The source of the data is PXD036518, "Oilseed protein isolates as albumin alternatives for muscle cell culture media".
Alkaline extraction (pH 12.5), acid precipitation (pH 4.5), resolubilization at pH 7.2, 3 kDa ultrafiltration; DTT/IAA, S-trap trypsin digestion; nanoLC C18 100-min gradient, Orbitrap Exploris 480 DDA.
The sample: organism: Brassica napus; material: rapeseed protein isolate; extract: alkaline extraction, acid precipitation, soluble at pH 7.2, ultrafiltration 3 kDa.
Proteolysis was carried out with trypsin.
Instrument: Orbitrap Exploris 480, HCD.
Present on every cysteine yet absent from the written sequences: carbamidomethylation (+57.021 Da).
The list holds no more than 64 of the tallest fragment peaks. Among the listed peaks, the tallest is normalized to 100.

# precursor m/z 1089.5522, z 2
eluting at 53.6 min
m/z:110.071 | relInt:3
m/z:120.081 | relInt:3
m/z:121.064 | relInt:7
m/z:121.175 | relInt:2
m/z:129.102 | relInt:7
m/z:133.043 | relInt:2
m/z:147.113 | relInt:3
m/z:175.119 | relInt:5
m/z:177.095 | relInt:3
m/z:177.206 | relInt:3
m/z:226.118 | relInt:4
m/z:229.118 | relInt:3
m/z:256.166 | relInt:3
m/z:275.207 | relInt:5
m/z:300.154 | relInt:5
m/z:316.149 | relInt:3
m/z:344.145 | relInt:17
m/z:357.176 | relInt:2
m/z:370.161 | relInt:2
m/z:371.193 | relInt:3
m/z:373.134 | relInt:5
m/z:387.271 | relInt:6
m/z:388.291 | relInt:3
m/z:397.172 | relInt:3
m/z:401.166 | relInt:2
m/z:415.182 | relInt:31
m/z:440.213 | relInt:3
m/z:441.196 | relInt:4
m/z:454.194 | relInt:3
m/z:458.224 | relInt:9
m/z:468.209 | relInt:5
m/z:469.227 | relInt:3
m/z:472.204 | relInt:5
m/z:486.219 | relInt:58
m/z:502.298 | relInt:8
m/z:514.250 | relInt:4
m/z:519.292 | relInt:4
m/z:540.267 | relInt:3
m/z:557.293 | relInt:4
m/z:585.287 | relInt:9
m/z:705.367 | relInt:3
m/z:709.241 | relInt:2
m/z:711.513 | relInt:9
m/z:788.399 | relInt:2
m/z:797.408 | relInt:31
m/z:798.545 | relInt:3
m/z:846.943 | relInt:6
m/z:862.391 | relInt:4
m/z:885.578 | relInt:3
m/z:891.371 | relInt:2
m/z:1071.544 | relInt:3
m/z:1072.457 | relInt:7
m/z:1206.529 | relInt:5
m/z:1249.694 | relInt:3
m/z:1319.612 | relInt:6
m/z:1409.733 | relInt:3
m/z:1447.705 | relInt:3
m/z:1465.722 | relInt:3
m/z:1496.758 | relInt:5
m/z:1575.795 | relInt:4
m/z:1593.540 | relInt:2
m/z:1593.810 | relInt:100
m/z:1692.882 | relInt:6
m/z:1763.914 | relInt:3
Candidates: {"DDLAAVPSCCGFSSPLLIKK": "99%"}
Calculated mass: 2177.0861 Da
Mass error: +1.7 ppm
Explained intensity: 76%
Bonds covered: 13 of 19
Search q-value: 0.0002
Observed mass: 2177.090 Da
Specificity: one end was not made by the enzyme
Order not fixed by the main ion series: D1-L3, C10-F12, P15-L17
Peaks accounted for: 1593.810 is y14, 486.219 is b5, 797.408 is y14++, 415.182 is b4, 344.145 is b3, 458.224 is a5, 585.287 is b6, 711.513 is y6, 129.102 is y1-H2O, 1692.882 is y15, 846.943 is y15++, 468.209 is b5-H2O, 275.207 is y2, 1496.758 is y13, 300.154 is internal-DLA, 1575.795 is y14-H2O, 557.293 is a6, 705.367 is y12++, 885.578 is y8, 147.113 is y1, 120.081 is imm. F, 397.172 is b4-H2O, 388.291 is y3, 1763.914 is y16, 316.149 is a3, 1409.733 is y12, 371.193 is internal-DLAA, 1249.694 is y11, 256.166 is internal-LAA, 798.545 is y7, 229.118 is internal-DL, 788.399 is y14-H2O++, 133.043 is imm. C(cam), 709.241 is internal-PSCCGF